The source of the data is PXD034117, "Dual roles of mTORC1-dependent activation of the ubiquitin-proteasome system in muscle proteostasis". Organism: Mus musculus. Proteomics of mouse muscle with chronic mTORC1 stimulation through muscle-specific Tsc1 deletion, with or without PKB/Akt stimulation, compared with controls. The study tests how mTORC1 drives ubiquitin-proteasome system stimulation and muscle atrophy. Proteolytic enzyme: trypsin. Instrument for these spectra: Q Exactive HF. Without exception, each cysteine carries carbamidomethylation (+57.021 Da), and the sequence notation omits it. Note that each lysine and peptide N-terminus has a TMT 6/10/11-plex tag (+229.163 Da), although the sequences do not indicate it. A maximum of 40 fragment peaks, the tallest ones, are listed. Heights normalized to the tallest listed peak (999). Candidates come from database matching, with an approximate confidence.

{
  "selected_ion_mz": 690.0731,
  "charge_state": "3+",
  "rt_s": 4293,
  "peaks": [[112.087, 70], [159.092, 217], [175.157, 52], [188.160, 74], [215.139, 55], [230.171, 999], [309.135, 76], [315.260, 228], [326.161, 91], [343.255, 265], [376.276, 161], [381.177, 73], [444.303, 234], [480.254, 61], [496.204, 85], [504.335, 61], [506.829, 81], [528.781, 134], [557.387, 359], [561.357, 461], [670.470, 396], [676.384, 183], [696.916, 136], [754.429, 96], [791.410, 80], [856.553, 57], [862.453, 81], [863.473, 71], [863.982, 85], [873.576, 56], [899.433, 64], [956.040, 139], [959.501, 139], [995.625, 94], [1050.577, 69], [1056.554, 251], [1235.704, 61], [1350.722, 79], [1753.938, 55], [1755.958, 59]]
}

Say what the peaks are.
376.276 → y1
504.335 → y3
561.357 → y4
676.384 → y5
791.410 → y6
862.453 → y7
959.501 → y8
480.254 → y8(2+)
1056.554 → y9
528.781 → y9(2+)
863.473 → y14(2+)
343.255 → b1
444.303 → b2
557.387 → b3
670.470 → b4
856.553 → b5
506.829 → b6(2+)
696.916 → b10(2+)
754.429 → b11(2+)
995.625 → b6-NH3
315.260 → a1
215.139 → internal TL
381.177 → internal PPAD
496.204 → internal PPADD
112.087 → imm(R-NH3)
159.092 → imm(W)
230.171 → whole tag

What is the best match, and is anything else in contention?
ITLLWRPPADDGGAK [99%]

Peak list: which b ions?
b1, b2, b3, b4, b5, b6, b10 and b11.